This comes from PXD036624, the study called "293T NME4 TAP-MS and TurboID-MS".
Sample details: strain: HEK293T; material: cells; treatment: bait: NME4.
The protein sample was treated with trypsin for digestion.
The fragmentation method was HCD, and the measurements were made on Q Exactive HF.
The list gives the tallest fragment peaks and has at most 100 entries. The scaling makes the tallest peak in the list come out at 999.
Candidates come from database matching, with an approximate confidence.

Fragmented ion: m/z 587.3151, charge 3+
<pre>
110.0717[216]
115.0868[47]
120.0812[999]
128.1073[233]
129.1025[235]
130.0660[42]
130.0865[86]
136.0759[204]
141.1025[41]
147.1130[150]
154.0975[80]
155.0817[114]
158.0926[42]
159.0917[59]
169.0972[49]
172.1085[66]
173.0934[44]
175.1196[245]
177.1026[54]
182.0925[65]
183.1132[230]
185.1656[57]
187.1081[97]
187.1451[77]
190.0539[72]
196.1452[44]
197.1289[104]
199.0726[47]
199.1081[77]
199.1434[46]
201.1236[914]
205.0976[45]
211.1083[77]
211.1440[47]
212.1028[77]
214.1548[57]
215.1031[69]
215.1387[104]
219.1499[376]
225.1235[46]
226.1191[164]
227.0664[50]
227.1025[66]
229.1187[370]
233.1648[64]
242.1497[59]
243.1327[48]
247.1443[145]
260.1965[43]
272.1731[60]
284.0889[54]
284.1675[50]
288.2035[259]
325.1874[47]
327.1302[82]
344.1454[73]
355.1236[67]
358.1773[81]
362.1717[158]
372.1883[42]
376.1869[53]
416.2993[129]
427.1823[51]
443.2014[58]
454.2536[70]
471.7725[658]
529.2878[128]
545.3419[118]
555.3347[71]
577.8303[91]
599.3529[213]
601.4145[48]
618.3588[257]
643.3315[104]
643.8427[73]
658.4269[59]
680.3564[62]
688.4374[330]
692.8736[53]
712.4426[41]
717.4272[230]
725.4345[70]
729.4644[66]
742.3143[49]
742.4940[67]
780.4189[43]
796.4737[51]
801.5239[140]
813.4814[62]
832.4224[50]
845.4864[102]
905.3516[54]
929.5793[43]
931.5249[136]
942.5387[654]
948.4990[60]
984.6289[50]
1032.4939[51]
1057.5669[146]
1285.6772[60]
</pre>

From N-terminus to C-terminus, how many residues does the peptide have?
15 residues long.

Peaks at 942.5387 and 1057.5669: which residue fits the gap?
The interval measures 115.0282 and matches aspartate (D), residue mass 115.0269.

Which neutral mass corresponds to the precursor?
Mass (neutral) 1758.923 Da, computed as (m/z − 1.00728) × 3.

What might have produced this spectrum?
* EVFVDIDPQVSDKLR, firm

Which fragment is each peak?
175.1196  y1
288.2035  y2
416.2993  y3
618.3588  y5
717.4272  y6
845.4864  y7
942.5387  y8
471.7725  y8²⁺
1057.5669  y9
529.2878  y9²⁺
1285.6772  y11
692.8736  y12²⁺
229.1187  b2
376.1869  b3
158.0926  y1-NH3
211.1083  b2-H2O
358.1773  b3-H2O
201.1236  a2
169.0972  int(VS-H2O)
187.1081  int(VS)
215.1031  int(VD)
219.1499  int(VF-CO)
226.1191  int(PQ)
247.1443  int(VF)
325.1874  int(PQV)
344.1454  int(DID)
362.1717  int(FVD)
120.0812  Imm-F

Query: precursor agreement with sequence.
theoretical_mz=587.3123; error=+4.7 ppm.